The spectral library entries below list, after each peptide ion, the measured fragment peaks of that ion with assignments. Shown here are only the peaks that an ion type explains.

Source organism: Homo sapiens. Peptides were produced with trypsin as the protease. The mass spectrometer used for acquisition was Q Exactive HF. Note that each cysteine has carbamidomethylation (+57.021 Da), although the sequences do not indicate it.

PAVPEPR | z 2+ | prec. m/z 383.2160
141.103	50	a2
158.092	8	y1-NH3
169.097	100	b2
175.118	31	y1
255.145	8	y2-NH3
268.165	10	b3
272.171	80	y2
498.266	76	y4
597.336	13	y5
668.372	32	y6
Certainty: 0.98